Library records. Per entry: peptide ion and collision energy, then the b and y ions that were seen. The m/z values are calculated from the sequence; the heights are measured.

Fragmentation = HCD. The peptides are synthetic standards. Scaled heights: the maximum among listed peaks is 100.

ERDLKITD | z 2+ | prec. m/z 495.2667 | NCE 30
134.045 (11) <y1>
235.092 (100) <y2>
321.682 (4) <b5^2>
348.177 (7) <y3>
378.224 (30) <b6^2>
401.178 (12) <b3>
428.748 (49) <b7^2>
430.745 (15) <y7^2>
476.271 (3) <y4>
514.262 (11) <b4>
642.357 (73) <b5>
755.441 (53) <b6>

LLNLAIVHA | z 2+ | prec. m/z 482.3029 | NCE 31
227.114 (100) <y2>
227.175 (52) <b2>
326.182 (47) <y3>
341.218 (34) <b3>
439.266 (21) <y4>
510.303 (54) <y5>
525.340 (5) <b5>
623.388 (29) <y6>
737.430 (83) <y7>
850.515 (20) <y8>

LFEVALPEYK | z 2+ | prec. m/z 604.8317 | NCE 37
147.113 (5) <y1>
261.160 (31) <b2>
310.176 (43) <y2>
390.202 (6) <b3>
439.219 (5) <y3>
536.271 (100) <y4>
649.356 (13) <y5>
720.393 (16) <y6>
819.461 (12) <y7>
948.504 (9) <y8>
1095.572 (2) <y9>

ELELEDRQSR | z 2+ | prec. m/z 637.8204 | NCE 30
175.119 (31) <y1>
243.134 (38) <b2>
262.151 (10) <y2>
331.172 (45) <y5^2>
372.177 (31) <b3>
390.210 (21) <y3>
452.236 (86) <y7^2>
485.261 (3) <b4>
516.757 (21) <y8^2>
546.311 (69) <y4>
573.299 (100) <y9^2>
614.303 (10) <b5>
661.338 (10) <y5>
729.330 (24) <b6>
885.431 (3) <b7>
1100.522 (21) <b9>

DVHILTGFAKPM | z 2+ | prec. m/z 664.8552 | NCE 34
150.058 (2) <y1>
247.111 (100) <y2>
352.162 (66) <b3>
375.206 (7) <y3>
446.243 (1) <y4>
465.246 (31) <b4>
557.807 (5) <y10^2>
578.330 (13) <b5>
590.330 (1) <b11^2>
650.333 (2) <y6>
679.377 (6) <b6>
736.399 (6) <b7>
751.381 (4) <y7>
864.465 (9) <y8>
883.467 (9) <b8>
954.504 (9) <b9>
977.549 (4) <y9>
1082.599 (3) <b10>

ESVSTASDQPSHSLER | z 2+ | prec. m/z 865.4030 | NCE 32
175.119 (13) <y1>
217.082 (17) <b2>
304.162 (5) <y2>
316.150 (7) <b3>
403.182 (4) <b4>
417.246 (6) <y3>
477.244 (2) <y8^2>
504.278 (17) <y4>
534.757 (1) <y9^2>
575.267 (2) <b6>
578.273 (10) <y10^2>
613.792 (9) <y11^2>
641.337 (11) <y5>
664.315 (11) <y12^2>
707.831 (26) <y13^2>
728.369 (8) <y6>
757.366 (9) <y14^2>
777.326 (2) <b8>
800.882 (5) <y15^2>
825.421 (100) <y7>
905.385 (2) <b9>
953.480 (42) <y8>
1068.507 (23) <y9>
1155.539 (58) <y10>
1226.576 (43) <y11>
1327.624 (24) <y12>
1414.656 (29) <y13>
1513.724 (2) <y14>

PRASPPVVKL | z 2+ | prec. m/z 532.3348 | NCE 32
132.102 (2) <y1>
254.161 (2) <b2>
255.145 (12) <b5^2>
260.197 (43) <y2>
303.672 (30) <b6^2>
353.206 (7) <b7^2>
359.265 (9) <y3>
402.740 (2) <b8^2>
412.230 (5) <b4>
466.787 (2) <b9^2>
606.336 (1) <b6>
652.439 (2) <y6>
705.404 (84) <b7>
804.473 (100) <b8>
810.508 (1) <y8>
932.568 (1) <b9>

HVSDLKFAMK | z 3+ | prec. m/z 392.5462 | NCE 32
147.113 (50) <y1>
237.135 (100) <b2>
278.153 (45) <y2>
312.681 (5) <y5^2>
324.167 (8) <b3>
349.190 (33) <y3>
369.223 (11) <y6^2>
414.224 (7) <b7^2>
439.194 (97) <b4>
470.252 (4) <y8^2>
496.259 (78) <y4>
552.278 (23) <b5>
624.354 (28) <y5>
680.373 (5) <b6>
939.497 (2) <y8>